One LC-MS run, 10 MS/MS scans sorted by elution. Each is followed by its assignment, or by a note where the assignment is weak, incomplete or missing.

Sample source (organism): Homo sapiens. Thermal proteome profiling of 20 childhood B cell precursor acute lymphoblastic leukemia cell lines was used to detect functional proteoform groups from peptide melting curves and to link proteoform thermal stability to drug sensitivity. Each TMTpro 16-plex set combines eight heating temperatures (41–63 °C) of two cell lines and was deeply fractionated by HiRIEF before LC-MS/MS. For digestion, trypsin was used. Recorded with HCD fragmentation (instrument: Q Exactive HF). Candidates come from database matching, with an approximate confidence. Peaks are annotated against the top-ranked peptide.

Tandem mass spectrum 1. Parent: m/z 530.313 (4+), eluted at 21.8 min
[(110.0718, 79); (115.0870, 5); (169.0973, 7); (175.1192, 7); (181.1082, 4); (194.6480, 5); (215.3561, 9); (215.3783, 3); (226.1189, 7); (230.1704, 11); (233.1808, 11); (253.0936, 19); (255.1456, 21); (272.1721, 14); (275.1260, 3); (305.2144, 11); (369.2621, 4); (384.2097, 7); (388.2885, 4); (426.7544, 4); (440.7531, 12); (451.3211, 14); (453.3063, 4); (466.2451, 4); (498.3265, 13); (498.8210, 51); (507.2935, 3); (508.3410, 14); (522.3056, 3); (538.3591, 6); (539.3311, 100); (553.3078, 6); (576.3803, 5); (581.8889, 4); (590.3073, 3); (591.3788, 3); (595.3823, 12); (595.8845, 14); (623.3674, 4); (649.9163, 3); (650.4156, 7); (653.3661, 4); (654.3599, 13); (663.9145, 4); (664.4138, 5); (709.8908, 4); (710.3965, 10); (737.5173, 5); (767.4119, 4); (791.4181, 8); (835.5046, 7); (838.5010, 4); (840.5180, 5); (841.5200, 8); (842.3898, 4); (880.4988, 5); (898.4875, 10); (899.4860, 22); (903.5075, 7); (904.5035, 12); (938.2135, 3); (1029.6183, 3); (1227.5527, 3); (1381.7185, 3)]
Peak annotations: 175.1192 [y1 +R] | 272.1721 [y2 +P] | 539.3311 [y5 +PAV] | 654.3599 [y6 +D] | 791.4181 [y7 +H] | 737.5173 [b1 +(+304.21)-K(+304.21)] | 369.2621 [b1^2] | 453.3063 [b3^2 +PA] | 538.3591 [b5^2 +LG] | 595.3823 [b6^2 +N] | 663.9145 [b7^2 +H] | 255.1456 [y2-17] | 522.3056 [y5-17] | 169.0973 [int PA] | 253.0936 [int HD] | 275.1260 [int HH] | 590.3073 [int PALGNH] | 110.0718 [H immonium] | 305.2144 [tag ion] | 595.8845 [b6^2 iso1] | 664.4138 [b7^2 iso1]
Plausible peptides:
1. (+304.21)-K(+304.21)PALGNHHDPAVPR via the M+1 peak: confident, 99%
Share of listed intensity explained: 51%
Order not shown by the fragments: P2-A3, L4-G5, P10-V12

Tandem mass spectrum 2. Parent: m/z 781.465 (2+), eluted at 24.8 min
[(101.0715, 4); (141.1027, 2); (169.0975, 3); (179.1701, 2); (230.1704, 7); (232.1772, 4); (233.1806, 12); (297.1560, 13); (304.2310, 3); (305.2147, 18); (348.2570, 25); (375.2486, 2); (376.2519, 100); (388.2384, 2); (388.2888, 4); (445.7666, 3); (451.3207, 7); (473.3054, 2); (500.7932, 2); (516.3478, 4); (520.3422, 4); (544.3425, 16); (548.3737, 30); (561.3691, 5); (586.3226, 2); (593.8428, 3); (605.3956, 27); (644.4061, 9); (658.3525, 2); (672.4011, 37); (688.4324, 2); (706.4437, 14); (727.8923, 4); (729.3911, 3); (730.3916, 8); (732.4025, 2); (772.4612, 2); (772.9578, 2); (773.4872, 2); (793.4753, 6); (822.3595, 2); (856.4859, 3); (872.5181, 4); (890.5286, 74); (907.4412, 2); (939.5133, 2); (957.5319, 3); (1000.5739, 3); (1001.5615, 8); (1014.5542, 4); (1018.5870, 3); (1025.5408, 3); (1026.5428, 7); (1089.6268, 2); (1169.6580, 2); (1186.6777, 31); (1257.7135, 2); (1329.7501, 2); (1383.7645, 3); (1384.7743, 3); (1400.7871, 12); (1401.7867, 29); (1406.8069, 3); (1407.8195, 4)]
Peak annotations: 451.3207 [y1 +K(+304.21)] | 548.3737 [y2 +P] | 605.3956 [y3 +G] | 706.4437 [y4 +T] | 793.4753 [y5 +S] | 890.5286 [y6 +P] | 445.7666 [y6^2] | 1018.5870 [y7 +Q] | 1089.6268 [y8 +A] | 1186.6777 [y9 +P] | 593.8428 [y9^2] | 376.2519 [b1 +(+304.21)-A] | 473.3054 [b2 +P] | 544.3425 [b3 +A] | 672.4011 [b4 +Q] | 856.4859 [b6 +PS] | 957.5319 [b7 +T] | 1014.5542 [b8 +G] | 688.4324 [y4-18] | 388.2384 [y5-18^2] | 872.5181 [y6-18] | 1000.5739 [y7-18] | 1001.5615 [y7-17] | 500.7932 [y7-18^2] | 1169.6580 [y9-17] | 348.2570 [a1] | 516.3478 [a3] | 644.4061 [a4] | 772.4612 [precursor-18^2] | 772.9578 [precursor-17^2] | 141.1027 [int PA-28] | 169.0975 [int PA] | 297.1560 [int PAQ] | 101.0715 [Q immonium] | 305.2147 [tag ion]
Plausible peptides:
1. (+304.21)-APAQPSTGPK(+304.21): confident, 99%
Share of listed intensity explained: 77%
Order not shown by the fragments: none

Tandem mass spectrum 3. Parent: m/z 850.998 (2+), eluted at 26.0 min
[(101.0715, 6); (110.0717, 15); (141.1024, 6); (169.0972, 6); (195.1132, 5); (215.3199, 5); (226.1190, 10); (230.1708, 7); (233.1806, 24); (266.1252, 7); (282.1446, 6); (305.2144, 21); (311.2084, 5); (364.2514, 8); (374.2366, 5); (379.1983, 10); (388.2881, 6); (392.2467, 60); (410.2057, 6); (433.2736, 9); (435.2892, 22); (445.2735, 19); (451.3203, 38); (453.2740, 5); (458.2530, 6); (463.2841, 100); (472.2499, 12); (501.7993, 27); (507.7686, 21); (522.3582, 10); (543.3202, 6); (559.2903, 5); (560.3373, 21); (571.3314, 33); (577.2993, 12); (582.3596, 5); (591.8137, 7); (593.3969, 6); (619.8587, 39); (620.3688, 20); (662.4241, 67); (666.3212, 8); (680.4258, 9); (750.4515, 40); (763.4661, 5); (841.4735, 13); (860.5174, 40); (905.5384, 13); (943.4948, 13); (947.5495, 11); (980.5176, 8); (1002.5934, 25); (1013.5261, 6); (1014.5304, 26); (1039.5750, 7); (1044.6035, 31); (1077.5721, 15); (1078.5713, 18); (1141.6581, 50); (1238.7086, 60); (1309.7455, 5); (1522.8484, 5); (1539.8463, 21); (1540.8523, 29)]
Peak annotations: 451.3203 [y1 +K(+304.21)] | 763.4661 [y4 +TPN] | 860.5174 [y5 +P] | 947.5495 [y6 +S] | 1044.6035 [y7 +P] | 1141.6581 [y8 +P] | 571.3314 [y8^2] | 1238.7086 [y9 +P] | 619.8587 [y9^2] | 1309.7455 [y10 +A] | 392.2467 [b1 +(+304.21)-S] | 463.2841 [b2 +A] | 560.3373 [b3 +P] | 841.4735 [b6 +PPS] | 1039.5750 [b8 +PT] | 445.2735 [b2-18] | 364.2514 [a1] | 435.2892 [a2] | 141.1024 [int AP-28] | 169.0972 [int AP] | 195.1132 [int PP] | 282.1446 [int PPS] | 379.1983 [int PPPS] | 410.2057 [int PTPN] | 577.2993 [int PPPSPT] | 305.2144 [tag ion]
Plausible peptides:
1. (+304.21)-SAPPPSPTPNK(+304.21): confident, 99%
Share of listed intensity explained: 54%
Order not shown by the fragments: P9-N10

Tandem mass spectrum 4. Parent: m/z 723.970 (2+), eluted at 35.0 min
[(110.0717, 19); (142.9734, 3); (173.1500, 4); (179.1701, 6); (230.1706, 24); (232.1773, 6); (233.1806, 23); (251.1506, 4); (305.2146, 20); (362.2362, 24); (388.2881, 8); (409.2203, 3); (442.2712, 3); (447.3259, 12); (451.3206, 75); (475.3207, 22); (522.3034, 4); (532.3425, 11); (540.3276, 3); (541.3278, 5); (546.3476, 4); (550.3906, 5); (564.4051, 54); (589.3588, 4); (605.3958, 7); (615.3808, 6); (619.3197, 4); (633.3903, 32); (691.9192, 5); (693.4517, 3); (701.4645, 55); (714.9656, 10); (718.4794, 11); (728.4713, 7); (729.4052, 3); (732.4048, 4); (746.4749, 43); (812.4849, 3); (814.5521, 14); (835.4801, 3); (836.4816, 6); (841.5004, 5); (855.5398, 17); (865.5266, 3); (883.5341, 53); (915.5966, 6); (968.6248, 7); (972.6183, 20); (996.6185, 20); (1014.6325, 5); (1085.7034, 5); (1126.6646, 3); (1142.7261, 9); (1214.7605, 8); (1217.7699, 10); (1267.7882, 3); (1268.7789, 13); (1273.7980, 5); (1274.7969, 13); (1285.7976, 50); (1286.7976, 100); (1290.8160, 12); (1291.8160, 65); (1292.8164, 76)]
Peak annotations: 451.3206 [y1 +K(+304.21)] | 564.4051 [y2 +L] | 701.4645 [y3 +H] | 814.5521 [y4 +L] | 915.5966 [y5 +T] | 972.6183 [y6 +G] | 1085.7034 [y7 +I] | 362.2362 [b1 +(+304.21)-G] | 475.3207 [b2 +I] | 532.3425 [b3 +G] | 633.3903 [b4 +T] | 746.4749 [b5 +L] | 883.5341 [b6 +H] | 442.2712 [b6^2] | 996.6185 [b7 +L] | 615.3808 [b4-18] | 728.4713 [b5-18] | 865.5266 [b6-18] | 447.3259 [a2] | 605.3958 [a4] | 718.4794 [a5] | 855.5398 [a6] | 968.6248 [a7] | 714.9656 [precursor-18^2] | 251.1506 [int LH] | 409.2203 [int GTLH] | 110.0717 [H immonium] | 305.2146 [tag ion]
Plausible peptides:
1. (+304.21)-GIGTLHLK(+304.21): confident, 99%
Share of listed intensity explained: 53%
Order not shown by the fragments: none

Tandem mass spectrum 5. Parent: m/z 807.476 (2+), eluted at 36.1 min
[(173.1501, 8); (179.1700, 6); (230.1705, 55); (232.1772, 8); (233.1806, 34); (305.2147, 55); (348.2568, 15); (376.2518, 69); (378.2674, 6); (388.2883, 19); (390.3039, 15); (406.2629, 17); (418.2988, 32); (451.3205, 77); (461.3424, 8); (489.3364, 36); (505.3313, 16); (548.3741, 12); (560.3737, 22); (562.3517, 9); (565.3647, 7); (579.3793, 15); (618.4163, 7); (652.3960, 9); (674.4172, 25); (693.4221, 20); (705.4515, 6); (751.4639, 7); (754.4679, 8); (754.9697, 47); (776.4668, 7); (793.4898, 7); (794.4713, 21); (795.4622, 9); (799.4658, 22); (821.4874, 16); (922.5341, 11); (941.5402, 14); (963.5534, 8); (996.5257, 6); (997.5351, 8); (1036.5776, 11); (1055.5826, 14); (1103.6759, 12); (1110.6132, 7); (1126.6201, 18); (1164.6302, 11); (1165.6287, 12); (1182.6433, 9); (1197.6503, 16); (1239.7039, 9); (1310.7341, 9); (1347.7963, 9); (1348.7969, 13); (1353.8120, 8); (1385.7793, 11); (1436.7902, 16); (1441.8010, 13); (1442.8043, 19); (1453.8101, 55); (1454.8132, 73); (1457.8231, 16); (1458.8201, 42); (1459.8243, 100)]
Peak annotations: 451.3205 [y1 +K(+304.21)] | 565.3647 [y2 +N] | 652.3960 [y3 +S] | 795.4622 [y4 +E(+14.02)] | 996.5257 [y6 +SN] | 418.2988 [b1 +(+304.21)-I] | 505.3313 [b2 +S] | 618.4163 [b3 +L] | 705.4515 [b4 +S] | 390.3039 [a1] | 305.2147 [tag ion]
Plausible peptides:
1. (+304.21)-ISLSNE(+14.02)SNK(+304.21): tentative, 40%

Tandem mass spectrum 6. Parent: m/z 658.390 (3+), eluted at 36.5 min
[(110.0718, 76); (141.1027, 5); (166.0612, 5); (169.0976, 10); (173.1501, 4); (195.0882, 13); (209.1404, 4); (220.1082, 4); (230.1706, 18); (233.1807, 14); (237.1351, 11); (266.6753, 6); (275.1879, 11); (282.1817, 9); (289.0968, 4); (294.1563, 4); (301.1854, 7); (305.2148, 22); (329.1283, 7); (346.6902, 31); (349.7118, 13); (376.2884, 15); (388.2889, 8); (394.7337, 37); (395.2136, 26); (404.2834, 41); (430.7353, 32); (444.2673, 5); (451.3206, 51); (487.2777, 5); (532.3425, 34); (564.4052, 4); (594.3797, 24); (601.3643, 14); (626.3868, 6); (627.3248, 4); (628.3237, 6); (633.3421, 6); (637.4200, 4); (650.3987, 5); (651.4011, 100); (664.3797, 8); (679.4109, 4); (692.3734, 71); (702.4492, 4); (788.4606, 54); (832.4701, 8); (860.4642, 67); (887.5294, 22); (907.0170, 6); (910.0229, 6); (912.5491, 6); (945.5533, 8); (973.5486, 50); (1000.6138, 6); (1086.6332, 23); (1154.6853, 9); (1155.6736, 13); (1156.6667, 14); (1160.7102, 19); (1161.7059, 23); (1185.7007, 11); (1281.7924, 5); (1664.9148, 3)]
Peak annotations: 451.3206 [y1 +K(+304.21)] | 594.3797 [y2 +E(+14.02)] | 651.4011 [y3 +G] | 788.4606 [y4 +H] | 394.7337 [y4^2] | 887.5294 [y5 +V] | 444.2673 [y5^2] | 1000.6138 [y6 +I] | 1281.7924 [y9 +PAL] | 404.2834 [b1 +(+304.21)-V] | 532.3425 [b2 +Q] | 692.3734 [b3 +C(+57.02)] | 860.4642 [b5 +PA] | 973.5486 [b6 +L] | 1086.6332 [b7 +I] | 1185.7007 [b8 +V] | 376.2884 [a1] | 664.3797 [a3] | 832.4701 [a5] | 945.5533 [a6] | 141.1027 [int PA-28] | 169.0976 [int PA] | 195.0882 [int HG] | 209.1404 [int VH-28] | 237.1351 [int VH] | 282.1817 [int PAL] | 289.0968 [int QC(+57.02)] | 294.1563 [int VHG] | 329.1283 [int C(+57.02)PA] | 110.0718 [H immonium] | 305.2148 [tag ion]
Plausible peptides:
1. (+304.21)-VQC(+57.02)PALIVHGE(+14.02)K(+304.21): fairly confident, 90%
Share of listed intensity explained: 70%
Order not shown by the fragments: P4-A5

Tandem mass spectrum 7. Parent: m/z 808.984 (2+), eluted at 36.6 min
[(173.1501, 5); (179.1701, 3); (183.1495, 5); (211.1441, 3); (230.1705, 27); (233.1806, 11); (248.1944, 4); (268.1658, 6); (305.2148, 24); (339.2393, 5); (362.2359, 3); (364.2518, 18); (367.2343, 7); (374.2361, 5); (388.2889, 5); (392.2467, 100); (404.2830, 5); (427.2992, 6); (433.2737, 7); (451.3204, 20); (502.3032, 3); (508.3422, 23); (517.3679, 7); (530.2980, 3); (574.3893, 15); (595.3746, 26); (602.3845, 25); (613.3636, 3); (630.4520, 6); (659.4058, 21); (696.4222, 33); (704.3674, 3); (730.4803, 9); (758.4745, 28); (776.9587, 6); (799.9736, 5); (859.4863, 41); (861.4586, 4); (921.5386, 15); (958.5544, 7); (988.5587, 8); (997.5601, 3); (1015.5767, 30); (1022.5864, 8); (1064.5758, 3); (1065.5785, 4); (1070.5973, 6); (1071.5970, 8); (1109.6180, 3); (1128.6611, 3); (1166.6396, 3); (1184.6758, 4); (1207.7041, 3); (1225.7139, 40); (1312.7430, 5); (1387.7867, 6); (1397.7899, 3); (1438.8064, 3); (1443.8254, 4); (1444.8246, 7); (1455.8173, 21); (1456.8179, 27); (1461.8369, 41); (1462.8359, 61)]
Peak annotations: 451.3204 [y1 +K(+304.21)] | 508.3422 [y2 +G] | 595.3746 [y3 +S] | 696.4222 [y4 +T] | 859.4863 [y5 +Y] | 958.5544 [y6 +V] | 1015.5767 [y7 +G] | 1128.6611 [y8 +I] | 1225.7139 [y9 +P] | 613.3636 [y9^2] | 392.2467 [b1 +(+304.21)-S] | 602.3845 [b3 +PI] | 659.4058 [b4 +G] | 758.4745 [b5 +V] | 921.5386 [b6 +Y] | 1022.5864 [b7 +T] | 1109.6180 [b8 +S] | 1166.6396 [b9 +G] | 997.5601 [y7-18] | 1207.7041 [y9-18] | 364.2518 [a1] | 574.3893 [a3] | 730.4803 [a5] | 799.9736 [precursor-18^2] | 183.1495 [int PI-28] | 211.1441 [int PI] | 268.1658 [int PIG] | 367.2343 [int PIGV] | 530.2980 [int PIGVY] | 305.2148 [tag ion]
Plausible peptides:
1. (+304.21)-SPIGVYTSGK(+304.21): confident, 99%
Share of listed intensity explained: 62%
Order not shown by the fragments: none

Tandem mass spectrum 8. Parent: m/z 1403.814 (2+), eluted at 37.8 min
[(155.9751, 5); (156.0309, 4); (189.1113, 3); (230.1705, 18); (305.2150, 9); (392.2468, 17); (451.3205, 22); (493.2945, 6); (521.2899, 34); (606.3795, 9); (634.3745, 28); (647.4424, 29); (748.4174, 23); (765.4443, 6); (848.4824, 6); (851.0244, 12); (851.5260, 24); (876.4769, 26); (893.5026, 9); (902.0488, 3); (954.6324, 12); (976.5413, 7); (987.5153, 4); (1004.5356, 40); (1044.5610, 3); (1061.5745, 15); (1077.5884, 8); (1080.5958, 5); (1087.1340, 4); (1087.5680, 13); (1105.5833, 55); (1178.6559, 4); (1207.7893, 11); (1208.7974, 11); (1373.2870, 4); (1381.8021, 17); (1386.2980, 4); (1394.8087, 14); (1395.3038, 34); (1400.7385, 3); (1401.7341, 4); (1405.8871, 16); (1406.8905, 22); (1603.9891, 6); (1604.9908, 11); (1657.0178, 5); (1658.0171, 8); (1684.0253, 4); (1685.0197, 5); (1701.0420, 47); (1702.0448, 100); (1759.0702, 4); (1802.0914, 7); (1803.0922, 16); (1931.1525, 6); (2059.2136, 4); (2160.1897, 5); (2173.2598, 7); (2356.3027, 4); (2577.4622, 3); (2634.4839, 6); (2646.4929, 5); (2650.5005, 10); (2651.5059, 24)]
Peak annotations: 451.3205 [y1 +K(+304.21)] | 647.4424 [y3 +PV] | 954.6324 [y6 +PPL] | 1207.7893 [y8 +PR] | 1405.8871 [y10 +PT] | 1603.9891 [y12 +PT] | 1701.0420 [y13 +P] | 851.0244 [y13^2] | 1802.0914 [y14 +T] | 392.2468 [b1 +(+304.21)-S] | 521.2899 [b2 +E] | 634.3745 [b3 +I] | 748.4174 [b4 +N] | 876.4769 [b5 +Q] | 1004.5356 [b6 +Q] | 1105.5833 [b7 +T] | 1400.7385 [b10 +PPT] | 1684.0253 [y13-17] | 987.5153 [b6-17] | 1087.5680 [b7-18] | 493.2945 [a2] | 606.3795 [a3] | 848.4824 [a5] | 976.5413 [a6] | 1077.5884 [a7] | 1394.8087 [precursor-17^2] | 305.2150 [tag ion] | 851.5260 [y13^2 iso1] | 1208.7974 [y8 iso1] | 1395.3038 [precursor-17^2 iso1] | 1401.7341 [b10 iso1] | 1406.8905 [y10 iso1] | 1604.9908 [y12 iso1] | 1685.0197 [y13-17 iso1] | 1702.0448 [y13 iso1] | 1803.0922 [y14 iso1]
Plausible peptides:
1. (+304.21)-SEINQQTPPTPTPRPPLPVK(+304.21) via the M+1 peak: confident, 99%
Share of listed intensity explained: 78%
Order not shown by the fragments: P9-T10, P11-T12, P13-R14, P15-L17, P18-V19

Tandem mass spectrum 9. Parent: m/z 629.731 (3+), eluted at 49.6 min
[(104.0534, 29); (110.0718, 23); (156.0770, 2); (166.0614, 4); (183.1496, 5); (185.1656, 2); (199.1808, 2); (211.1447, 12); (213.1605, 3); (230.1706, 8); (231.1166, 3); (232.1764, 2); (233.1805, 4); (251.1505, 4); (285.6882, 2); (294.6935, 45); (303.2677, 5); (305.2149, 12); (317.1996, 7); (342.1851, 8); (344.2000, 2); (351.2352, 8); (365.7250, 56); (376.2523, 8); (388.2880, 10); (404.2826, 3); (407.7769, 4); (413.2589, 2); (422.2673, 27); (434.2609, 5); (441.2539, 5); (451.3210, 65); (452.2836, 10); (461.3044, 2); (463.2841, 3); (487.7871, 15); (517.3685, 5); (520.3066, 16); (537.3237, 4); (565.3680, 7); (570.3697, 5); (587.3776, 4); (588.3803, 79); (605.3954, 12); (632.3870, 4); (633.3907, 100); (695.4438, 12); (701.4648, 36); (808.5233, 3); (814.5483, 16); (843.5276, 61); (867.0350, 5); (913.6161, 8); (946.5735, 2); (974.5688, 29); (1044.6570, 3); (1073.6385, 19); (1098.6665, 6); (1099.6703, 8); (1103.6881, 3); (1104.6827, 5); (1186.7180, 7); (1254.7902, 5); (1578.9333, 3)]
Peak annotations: 451.3210 [y1 +K(+304.21)] | 588.3803 [y2 +H] | 294.6935 [y2^2] | 701.4648 [y3 +I] | 351.2352 [y3^2] | 814.5483 [y4 +I] | 407.7769 [y4^2] | 913.6161 [y5 +V] | 1044.6570 [y6 +M] | 1254.7902 [y8 +PL] | 376.2523 [b1 +(+304.21)-A] | 463.2841 [b2 +S] | 520.3066 [b3 +G] | 633.3907 [b4 +L] | 843.5276 [b6 +PL] | 974.5688 [b7 +M] | 1073.6385 [b8 +V] | 1186.7180 [b9 +I] | 570.3697 [y2-18] | 605.3954 [a4] | 946.5735 [a7] | 183.1496 [int LP-28] | 185.1656 [int VI-28] | 211.1447 [int LP] | 213.1605 [int VI] | 231.1166 [int MV] | 251.1505 [int IH] | 342.1851 [int PLM] | 344.2000 [int LMV] | 441.2539 [int PLMV] | 104.0534 [M immonium] | 110.0718 [H immonium] | 305.2149 [tag ion]
Plausible peptides:
1. (+304.21)-ASGLPLMVIIHK(+304.21): confident, 99%
Share of listed intensity explained: 73%
Order not shown by the fragments: P5-L6

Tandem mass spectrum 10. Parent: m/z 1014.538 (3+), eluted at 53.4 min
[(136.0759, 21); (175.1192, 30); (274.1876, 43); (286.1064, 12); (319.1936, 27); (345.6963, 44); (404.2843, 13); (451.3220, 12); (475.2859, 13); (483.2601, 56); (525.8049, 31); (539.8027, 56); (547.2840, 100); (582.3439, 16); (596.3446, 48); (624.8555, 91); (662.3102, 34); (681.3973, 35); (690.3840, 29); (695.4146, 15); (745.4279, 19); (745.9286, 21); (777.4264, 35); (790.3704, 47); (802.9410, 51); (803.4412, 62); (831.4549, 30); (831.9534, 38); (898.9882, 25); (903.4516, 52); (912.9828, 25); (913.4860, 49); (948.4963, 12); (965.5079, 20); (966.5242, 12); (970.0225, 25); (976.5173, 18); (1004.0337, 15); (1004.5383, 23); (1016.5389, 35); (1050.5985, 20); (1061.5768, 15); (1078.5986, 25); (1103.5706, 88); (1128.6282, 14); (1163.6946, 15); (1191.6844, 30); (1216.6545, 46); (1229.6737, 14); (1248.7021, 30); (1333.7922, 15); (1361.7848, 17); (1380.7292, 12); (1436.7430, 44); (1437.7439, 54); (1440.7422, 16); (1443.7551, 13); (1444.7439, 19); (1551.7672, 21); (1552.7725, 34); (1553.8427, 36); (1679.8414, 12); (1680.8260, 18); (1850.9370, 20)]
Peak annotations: 175.1192 [y1 +R] | 274.1876 [y2 +V] | 547.2840 [y5 +SGE] | 662.3102 [y6 +D] | 790.3704 [y7 +Q] | 903.4516 [y8 +L] | 1016.5389 [y9 +L] | 1103.5706 [y10 +S] | 1216.6545 [y11 +L] | 1436.7430 [y13 +GY] | 1551.7672 [y14 +D] | 690.3840 [b3 +(+304.21)-RND] | 345.6963 [b3^2] | 965.5079 [b5 +FQ] | 483.2601 [b5^2] | 1078.5986 [b6 +L] | 539.8027 [b6^2] | 1191.6844 [b7 +I] | 596.3446 [b7^2] | 1248.7021 [b8 +G] | 624.8555 [b8^2] | 1361.7848 [b9 +I] | 681.3973 [b9^2] | 745.4279 [b10^2 +Q] | 802.9410 [b11^2 +D] | 831.4549 [b12^2 +G] | 912.9828 [b13^2 +Y] | 1061.5768 [b6-17] | 1004.0337 [b15-18^2] | 1050.5985 [a6] | 1163.6946 [a7] | 1333.7922 [a9] | 136.0759 [Y immonium] | 745.9286 [b10^2 iso1] | 803.4412 [b11^2 iso1] | 831.9534 [b12^2 iso1] | 913.4860 [b13^2 iso1] | 1004.5383 [b15-18^2 iso1] | 1437.7439 [y13 iso1] | 1552.7725 [y14 iso1]
Plausible peptides:
1. (+304.21)-RNDFQLIGIQDGYLSLLQDSGEVR via the M+1 peak: leaning, 75%
2. (+304.21)-RNDFQLIGIQ(+0.98)DGYLSLLQDSGEVR: doubtful, 15%
Either deamidation, or the instrument picked a heavier isotope.